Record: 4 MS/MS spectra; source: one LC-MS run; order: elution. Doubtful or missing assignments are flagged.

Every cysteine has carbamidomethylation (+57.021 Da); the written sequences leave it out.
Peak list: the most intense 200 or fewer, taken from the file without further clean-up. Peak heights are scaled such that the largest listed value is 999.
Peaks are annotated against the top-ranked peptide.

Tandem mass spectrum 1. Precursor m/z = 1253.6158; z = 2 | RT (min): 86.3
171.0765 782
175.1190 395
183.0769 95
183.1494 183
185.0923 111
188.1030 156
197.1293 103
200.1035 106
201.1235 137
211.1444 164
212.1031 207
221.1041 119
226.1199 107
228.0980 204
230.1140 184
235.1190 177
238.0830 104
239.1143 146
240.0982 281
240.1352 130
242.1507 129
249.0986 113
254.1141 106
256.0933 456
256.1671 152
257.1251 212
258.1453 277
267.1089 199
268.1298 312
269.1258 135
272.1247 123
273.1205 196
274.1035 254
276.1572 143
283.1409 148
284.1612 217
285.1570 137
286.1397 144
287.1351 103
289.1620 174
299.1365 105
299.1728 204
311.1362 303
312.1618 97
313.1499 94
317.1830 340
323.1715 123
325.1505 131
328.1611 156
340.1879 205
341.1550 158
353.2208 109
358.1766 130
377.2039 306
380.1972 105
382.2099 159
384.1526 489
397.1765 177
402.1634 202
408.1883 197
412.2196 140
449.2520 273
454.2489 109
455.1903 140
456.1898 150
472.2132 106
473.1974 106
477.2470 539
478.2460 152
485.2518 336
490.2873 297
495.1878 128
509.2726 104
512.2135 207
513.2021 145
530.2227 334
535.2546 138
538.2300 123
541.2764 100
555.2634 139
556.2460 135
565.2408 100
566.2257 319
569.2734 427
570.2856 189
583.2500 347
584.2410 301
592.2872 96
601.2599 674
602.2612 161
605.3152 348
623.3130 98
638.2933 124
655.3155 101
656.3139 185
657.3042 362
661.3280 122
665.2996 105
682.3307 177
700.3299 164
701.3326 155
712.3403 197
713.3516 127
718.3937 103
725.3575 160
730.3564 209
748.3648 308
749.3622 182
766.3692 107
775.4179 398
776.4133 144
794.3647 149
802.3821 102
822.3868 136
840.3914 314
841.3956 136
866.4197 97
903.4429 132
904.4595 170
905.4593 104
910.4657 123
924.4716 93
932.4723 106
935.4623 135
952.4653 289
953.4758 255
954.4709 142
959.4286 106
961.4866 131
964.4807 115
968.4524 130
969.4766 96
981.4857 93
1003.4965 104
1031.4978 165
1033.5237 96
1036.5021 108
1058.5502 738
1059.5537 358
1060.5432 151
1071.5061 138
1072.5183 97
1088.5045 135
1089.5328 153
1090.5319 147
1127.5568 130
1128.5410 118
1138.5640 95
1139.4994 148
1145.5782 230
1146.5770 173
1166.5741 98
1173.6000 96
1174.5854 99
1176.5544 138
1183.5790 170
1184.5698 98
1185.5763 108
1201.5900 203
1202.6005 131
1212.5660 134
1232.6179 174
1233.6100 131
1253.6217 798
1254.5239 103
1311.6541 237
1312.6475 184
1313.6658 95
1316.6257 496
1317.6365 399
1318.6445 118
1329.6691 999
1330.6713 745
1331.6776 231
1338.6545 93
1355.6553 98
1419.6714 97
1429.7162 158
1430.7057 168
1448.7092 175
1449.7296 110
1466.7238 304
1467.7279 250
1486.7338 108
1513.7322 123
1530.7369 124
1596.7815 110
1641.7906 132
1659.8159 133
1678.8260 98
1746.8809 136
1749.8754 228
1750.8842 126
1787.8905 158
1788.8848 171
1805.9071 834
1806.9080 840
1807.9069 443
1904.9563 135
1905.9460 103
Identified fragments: 276.1572 is y2+ +EK; 377.2039 is y3+ +T; 490.2873 is y4+ +L; 605.3152 is y5+ +N(deam); 718.3937 is y6+ +L; 775.4179 is y7+ +G; 961.4866 is y8+ +W; 1058.5502 is y9+ +P; 1145.5782 is y10+ +S; 1232.6179 is y11+ +S; 1329.6691 is y12+ +P; 1466.7238 is y13+ +H; 1805.9071 is y16+ +PLE; 903.4429 is y16++; 1904.9563 is y17+ +V; 274.1035 is b3+ +DGT; 402.1634 is b4+ +Q; 530.2227 is b5+ +Q; 601.2599 is b6+ +A; 700.3299 is b7+ +V; 910.4657 is b9+ +PL; 1176.5544 is b11+ +EH; 258.1453 is y2-H2O+; 1127.5568 is y10-H2O+; 1128.5410 is y10-NH3+; 1311.6541 is y12-H2O+; 1448.7092 is y13-H2O+; 725.3575 is y13-NH3++; 1787.8905 is y16-H2O+; 256.0933 is b3-H2O+; 384.1526 is b4-H2O+; 512.2135 is b5-H2O+; 513.2021 is b5-NH3+; 583.2500 is b6-H2O+; 584.2410 is b6-NH3+; 254.1141 is PSS-H2O internal; 269.1258 is GTQ-H2O internal; 272.1247 is PSS internal; 286.1397 is GLN(deam) internal; 287.1351 is GTQ internal; 299.1728 is QAV internal; 328.1611 is QQA internal; 340.1879 is PLE internal; 477.2470 is PLEH internal; 569.2734 is PWGLN(deam) internal; 661.3280 is PLEHPS internal; 478.2460 is PLEH internal M+1; 602.2612 is b6+ M+1; 701.3326 is b7+ M+1; 1059.5537 is y9+ M+1; 1146.5770 is y10+ M+1; 1312.6475 is y12-H2O+ M+1; 1330.6713 is y12+ M+1; 1331.6776 is y12+ M+2; 1467.7279 is y13+ M+1; 1788.8848 is y16-H2O+ M+1; 1806.9080 is y16+ M+1; 1807.9069 is y16+ M+2; 1905.9460 is y17+ M+1
Top hit: DGTQQAVPLEHPSSPWGLN(deam)LTEK selected as M+1 (fairly high)
Calculated monoisotopic mass: 2504.2183 Da | Protein's organism: Homo sapiens

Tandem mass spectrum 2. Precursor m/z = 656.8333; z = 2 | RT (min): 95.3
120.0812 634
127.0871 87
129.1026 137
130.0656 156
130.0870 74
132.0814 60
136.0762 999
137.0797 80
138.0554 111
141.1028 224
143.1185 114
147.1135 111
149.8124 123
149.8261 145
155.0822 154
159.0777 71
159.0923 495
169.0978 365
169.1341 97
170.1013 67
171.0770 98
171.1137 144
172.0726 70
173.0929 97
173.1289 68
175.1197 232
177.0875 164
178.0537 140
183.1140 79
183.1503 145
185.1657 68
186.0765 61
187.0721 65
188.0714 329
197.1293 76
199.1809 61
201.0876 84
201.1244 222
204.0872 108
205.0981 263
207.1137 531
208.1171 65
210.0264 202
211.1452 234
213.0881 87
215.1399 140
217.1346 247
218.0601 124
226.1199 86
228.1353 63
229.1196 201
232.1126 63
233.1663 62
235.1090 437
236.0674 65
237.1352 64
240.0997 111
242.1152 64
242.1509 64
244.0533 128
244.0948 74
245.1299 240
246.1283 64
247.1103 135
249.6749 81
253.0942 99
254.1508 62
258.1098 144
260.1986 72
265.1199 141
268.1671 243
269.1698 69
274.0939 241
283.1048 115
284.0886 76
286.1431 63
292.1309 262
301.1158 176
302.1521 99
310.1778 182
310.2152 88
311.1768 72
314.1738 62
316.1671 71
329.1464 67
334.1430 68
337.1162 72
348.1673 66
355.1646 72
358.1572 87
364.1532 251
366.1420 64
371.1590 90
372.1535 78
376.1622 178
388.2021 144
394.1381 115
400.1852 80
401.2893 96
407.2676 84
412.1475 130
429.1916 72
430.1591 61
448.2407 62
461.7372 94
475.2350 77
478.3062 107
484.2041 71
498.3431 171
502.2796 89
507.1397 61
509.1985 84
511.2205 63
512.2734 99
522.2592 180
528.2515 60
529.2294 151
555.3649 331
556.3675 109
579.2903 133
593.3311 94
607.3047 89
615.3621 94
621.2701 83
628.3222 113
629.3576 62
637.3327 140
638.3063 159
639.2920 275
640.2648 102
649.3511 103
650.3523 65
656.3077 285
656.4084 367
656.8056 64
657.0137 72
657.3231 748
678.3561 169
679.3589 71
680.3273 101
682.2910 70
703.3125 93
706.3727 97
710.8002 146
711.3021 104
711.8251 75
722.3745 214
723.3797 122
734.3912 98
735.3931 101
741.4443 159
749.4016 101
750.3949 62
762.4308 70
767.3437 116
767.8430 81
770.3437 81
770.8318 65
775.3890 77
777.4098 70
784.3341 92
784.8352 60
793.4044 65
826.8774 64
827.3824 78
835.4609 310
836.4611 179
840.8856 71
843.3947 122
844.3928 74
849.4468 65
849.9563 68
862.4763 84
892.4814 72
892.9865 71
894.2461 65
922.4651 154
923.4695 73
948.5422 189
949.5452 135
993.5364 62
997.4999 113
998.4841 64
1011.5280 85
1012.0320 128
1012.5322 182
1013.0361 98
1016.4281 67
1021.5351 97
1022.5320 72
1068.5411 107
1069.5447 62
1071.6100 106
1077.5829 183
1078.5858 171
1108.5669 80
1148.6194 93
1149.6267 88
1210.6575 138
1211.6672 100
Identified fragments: 205.0981 is y1+ +W; 292.1309 is y2+ +S; 997.4999 is y8+; 1068.5411 is y9+ +A; 245.1299 is b2+ +FP; 316.1671 is b3+ +A; 649.3511 is b6+ +PVH; 762.4308 is b7+ +I; 922.4651 is b8+ +C; 461.7372 is b8++; 1021.5351 is b9+ +V; 1108.5669 is b10+ +S; 217.1346 is a2+; 993.5364 is a9+; 120.0812 is imm F; 159.0923 is imm W; 650.3523 is b6+ M+1; 923.4695 is b8+ M+1; 1022.5320 is b9+ M+1; 1069.5447 is y9+ M+1
Top hit: FPAPVHICVSW (medium)

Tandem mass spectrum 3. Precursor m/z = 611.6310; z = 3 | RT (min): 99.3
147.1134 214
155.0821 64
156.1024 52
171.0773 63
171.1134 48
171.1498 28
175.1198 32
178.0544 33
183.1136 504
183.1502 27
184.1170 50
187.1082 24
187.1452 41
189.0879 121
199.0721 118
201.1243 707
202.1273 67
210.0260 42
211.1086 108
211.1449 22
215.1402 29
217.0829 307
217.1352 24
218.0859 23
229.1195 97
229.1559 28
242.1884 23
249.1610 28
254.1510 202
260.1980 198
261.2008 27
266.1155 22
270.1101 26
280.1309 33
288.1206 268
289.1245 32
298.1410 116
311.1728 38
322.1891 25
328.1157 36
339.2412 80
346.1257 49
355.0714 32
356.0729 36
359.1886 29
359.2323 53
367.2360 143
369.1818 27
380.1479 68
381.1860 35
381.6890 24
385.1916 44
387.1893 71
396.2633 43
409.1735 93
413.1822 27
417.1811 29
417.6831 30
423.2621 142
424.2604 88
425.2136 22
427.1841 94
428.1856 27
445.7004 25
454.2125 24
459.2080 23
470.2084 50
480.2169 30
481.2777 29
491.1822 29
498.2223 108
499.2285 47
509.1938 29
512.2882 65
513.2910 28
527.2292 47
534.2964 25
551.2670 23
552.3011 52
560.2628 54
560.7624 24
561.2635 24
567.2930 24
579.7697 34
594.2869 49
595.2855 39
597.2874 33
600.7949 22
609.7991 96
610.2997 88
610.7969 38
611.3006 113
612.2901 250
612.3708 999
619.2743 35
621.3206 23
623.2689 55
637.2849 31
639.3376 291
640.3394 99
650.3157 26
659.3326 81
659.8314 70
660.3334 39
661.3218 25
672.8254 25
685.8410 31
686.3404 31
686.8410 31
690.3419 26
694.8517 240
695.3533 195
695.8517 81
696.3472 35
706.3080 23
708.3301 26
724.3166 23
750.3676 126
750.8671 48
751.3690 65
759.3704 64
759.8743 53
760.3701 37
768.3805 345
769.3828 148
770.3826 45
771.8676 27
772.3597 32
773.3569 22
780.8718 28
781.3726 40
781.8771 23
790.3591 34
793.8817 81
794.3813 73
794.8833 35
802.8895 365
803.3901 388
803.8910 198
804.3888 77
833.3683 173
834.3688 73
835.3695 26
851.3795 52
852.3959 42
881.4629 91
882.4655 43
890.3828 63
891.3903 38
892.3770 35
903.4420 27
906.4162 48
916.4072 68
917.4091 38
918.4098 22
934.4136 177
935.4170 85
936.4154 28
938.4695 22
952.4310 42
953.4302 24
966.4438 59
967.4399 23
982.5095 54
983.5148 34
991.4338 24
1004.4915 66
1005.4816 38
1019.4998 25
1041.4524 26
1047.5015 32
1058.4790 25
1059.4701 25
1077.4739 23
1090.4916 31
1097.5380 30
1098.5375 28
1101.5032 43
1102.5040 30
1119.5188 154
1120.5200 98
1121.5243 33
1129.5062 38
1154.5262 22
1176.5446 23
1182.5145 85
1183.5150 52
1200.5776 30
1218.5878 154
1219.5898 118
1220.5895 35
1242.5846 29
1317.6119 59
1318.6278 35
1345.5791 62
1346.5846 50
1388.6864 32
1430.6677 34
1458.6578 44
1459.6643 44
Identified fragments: 147.1134 is y1+ +K; 260.1980 is y2+ +L; 423.2621 is y3+ +Y; 552.3011 is y4+ +E; 639.3376 is y5+ +S; 768.3805 is y6+ +E; 881.4629 is y7+ +L; 982.5095 is y8+ +T; 1119.5188 is y9+ +D(na); 560.2628 is y9++; 1218.5878 is y10+ +V; 609.7991 is y10++; 659.3326 is y11++ +V; 1388.6864 is y12+ +A; 694.8517 is y12++; 759.3704 is y13++ +E; 802.8895 is y14++ +S; 229.1195 is b2+ +EV; 851.3795 is b8+; 952.4310 is b9+ +T; 242.1884 is y2-H2O+; 534.2964 is y4-H2O+; 621.3206 is y5-H2O+; 750.3676 is y6-H2O+; 1101.5032 is y9-H2O+; 1200.5776 is y10-H2O+; 600.7949 is y10-H2O++; 685.8410 is y12-H2O++; 686.3404 is y12-NH3++; 793.8817 is y14-H2O++; 211.1086 is b2-H2O+; 298.1410 is b3-H2O+; 427.1841 is b4-H2O+; 498.2223 is b5-H2O+; 597.2874 is b6-H2O+; 833.3683 is b8-H2O+; 934.4136 is b9-H2O+; 1047.5015 is b10-H2O+; 1176.5446 is b11-H2O+; 201.1243 is a2+; 171.1134 is AV internal; 187.1082 is VS internal; 187.1452 is TL-CO internal; 189.0879 is SE-CO internal; 199.0721 is SE-H2O internal; 215.1402 is TL internal; 217.0829 is SE internal; 270.1101 is SEA-H2O internal; 288.1206 is SEA internal; 328.1157 is ESE-H2O internal; 346.1257 is ESE internal; 380.1479 is SEY internal; 387.1893 is VSEA internal; 459.2080 is LESE internal; 202.1273 is a2+ M+1; 218.0859 is SE internal M+1; 261.2008 is y2+ M+1; 289.1245 is SEA internal M+1; 428.1856 is b4-H2O+ M+1; 499.2285 is b5-H2O+ M+1; 560.7624 is y9++ M+1; 561.2635 is y9++ M+2; 610.2997 is y10++ M+1; 610.7969 is y10++ M+2; 640.3394 is y5+ M+1; 659.8314 is y11++ M+1; 660.3334 is y11++ M+2; 686.8410 is y12-NH3++ M+1; 695.3533 is y12++ M+1; 695.8517 is y12++ M+2; 696.3472 is y12++ M+3; 751.3690 is y6-H2O+ M+1; 759.8743 is y13++ M+1; 760.3701 is y13++ M+2; 769.3828 is y6+ M+1; 770.3826 is y6+ M+2; 794.3813 is y14-H2O++ M+1; 794.8833 is y14-H2O++ M+2; 803.3901 is y14++ M+1; 803.8910 is y14++ M+2; 804.3888 is y14++ M+3; 834.3688 is b8-H2O+ M+1; 835.3695 is b8-H2O+ M+2; 882.4655 is y7+ M+1; 935.4170 is b9-H2O+ M+1; 936.4154 is b9-H2O+ M+2; 953.4302 is b9+ M+1; 983.5148 is y8+ M+1; 1102.5040 is y9-H2O+ M+1; 1120.5200 is y9+ M+1; 1121.5243 is y9+ M+2; 1219.5898 is y10+ M+1; 1220.5895 is y10+ M+2
Top hit: EVSEAVVDTLESEYLK with a sodium ion in place of a proton (+21.982 Da); the site is not settled (fairly high)
Protein's organism: Homo sapiens

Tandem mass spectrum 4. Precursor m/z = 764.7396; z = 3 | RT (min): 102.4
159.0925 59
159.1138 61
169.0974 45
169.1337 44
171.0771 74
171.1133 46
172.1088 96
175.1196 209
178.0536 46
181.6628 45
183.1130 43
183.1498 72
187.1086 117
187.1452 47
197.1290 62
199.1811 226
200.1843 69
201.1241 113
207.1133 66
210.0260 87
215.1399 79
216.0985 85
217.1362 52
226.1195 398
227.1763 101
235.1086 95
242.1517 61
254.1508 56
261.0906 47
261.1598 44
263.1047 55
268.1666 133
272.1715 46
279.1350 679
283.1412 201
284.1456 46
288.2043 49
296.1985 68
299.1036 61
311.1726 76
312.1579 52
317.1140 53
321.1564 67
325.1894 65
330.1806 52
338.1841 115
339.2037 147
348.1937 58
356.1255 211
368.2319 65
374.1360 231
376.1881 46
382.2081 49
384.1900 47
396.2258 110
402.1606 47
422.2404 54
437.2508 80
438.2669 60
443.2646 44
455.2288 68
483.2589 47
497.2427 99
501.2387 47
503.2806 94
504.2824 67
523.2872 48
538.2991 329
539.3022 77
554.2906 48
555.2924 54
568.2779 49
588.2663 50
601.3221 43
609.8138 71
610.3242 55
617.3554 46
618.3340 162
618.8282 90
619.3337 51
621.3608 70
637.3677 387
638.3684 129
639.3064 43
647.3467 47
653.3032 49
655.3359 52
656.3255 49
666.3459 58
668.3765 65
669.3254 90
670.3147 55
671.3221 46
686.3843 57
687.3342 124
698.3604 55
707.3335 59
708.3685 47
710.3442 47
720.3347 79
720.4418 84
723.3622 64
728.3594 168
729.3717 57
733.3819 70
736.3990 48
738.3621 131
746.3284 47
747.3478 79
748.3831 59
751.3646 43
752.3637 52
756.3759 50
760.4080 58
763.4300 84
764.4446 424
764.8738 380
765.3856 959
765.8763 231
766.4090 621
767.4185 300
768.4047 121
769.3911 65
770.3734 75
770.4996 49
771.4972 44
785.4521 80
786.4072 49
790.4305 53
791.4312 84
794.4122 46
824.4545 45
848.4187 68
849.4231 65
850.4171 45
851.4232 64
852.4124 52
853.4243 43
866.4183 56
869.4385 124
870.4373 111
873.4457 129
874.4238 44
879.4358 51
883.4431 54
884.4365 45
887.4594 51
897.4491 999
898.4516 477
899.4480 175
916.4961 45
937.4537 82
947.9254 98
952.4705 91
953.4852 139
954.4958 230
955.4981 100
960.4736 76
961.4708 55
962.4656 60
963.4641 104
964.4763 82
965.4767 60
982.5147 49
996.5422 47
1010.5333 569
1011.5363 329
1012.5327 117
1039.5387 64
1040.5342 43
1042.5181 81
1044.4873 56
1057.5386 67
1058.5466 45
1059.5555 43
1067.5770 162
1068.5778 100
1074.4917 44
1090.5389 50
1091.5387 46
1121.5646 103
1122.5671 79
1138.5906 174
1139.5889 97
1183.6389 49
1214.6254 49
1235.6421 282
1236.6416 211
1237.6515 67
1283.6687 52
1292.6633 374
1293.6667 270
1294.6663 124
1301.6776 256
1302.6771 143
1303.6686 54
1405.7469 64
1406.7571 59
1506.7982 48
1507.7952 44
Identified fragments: 175.1196 is y1+ +R; 338.1841 is y2+ +Y; 437.2508 is y3+ +V; 538.2991 is y4+ +T; 637.3677 is y5+ +V; 766.4090 is y6+ +E; 897.4491 is y7+ +M; 1010.5333 is y8+ +L; 1138.5906 is y9+ +Q; 1235.6421 is y10+ +P; 618.3340 is y10++; 1292.6633 is y11+ +G; 1405.7469 is y12+ +L; 1506.7982 is y13+ +T; 187.1086 is b2+ +VS; 687.3342 is b7+; 786.4072 is b8+ +V; 887.4594 is b9+ +T; 1057.5386 is b11+ +LG; 321.1564 is y2-NH3+; 879.4358 is y7-H2O+; 1121.5646 is y9-NH3+; 609.8138 is y10-NH3++; 169.0974 is b2-H2O+; 268.1666 is b3-H2O+; 382.2081 is b4-H2O+; 483.2589 is b5-H2O+; 554.2906 is b6-H2O+; 669.3254 is b7-H2O+; 670.3147 is b7-NH3+; 869.4385 is b9-H2O+; 982.5147 is b10-H2O+; 1039.5387 is b11-H2O+; 159.1138 is a2+; 171.1133 is LG internal; 183.1130 is VT-H2O internal; 187.1452 is TL-CO internal; 197.1290 is TL-H2O internal; 201.1241 is VT internal; 215.1399 is TL internal; 216.0985 is NT internal; 226.1195 is PQ internal; 242.1517 is QL internal; 261.0906 is ME internal; 283.1412 is GPQ internal; 339.2037 is PQL internal; 396.2258 is LGPQ internal; 402.1606 is NTAN(deam) internal; 284.1456 is GPQ internal M+1; 539.3022 is y4+ M+1; 638.3684 is y5+ M+1; 671.3221 is b7-NH3+ M+1; 767.4185 is y6+ M+1; 870.4373 is b9-H2O+ M+1; 898.4516 is y7+ M+1; 899.4480 is y7+ M+2; 1011.5363 is y8+ M+1; 1012.5327 is y8+ M+2; 1040.5342 is b11-H2O+ M+1; 1058.5466 is b11+ M+1; 1059.5555 is b11+ M+2; 1122.5671 is y9-NH3+ M+1; 1139.5889 is y9+ M+1; 1236.6416 is y10+ M+1; 1237.6515 is y10+ M+2; 1293.6667 is y11+ M+1; 1294.6663 is y11+ M+2; 1406.7571 is y12+ M+1; 1507.7952 is y13+ M+1
Top hit: VSVNTAN(deam)VTLGPQLMEVTVYR (low) / VSVN(deam)TANVTLGPQLMEVTVYR (low)
Positional isomers that this scan does not fully resolve.
Protein's organism: Homo sapiens

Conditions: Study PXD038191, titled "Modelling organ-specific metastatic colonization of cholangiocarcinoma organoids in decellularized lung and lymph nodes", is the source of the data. Source organism: Homo sapiens. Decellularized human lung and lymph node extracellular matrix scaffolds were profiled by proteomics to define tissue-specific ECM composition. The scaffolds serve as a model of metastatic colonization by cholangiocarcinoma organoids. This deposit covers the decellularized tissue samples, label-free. The sample was digested using trypsin. MS instrument: Orbitrap Fusion Lumos | fragmentation: HCD.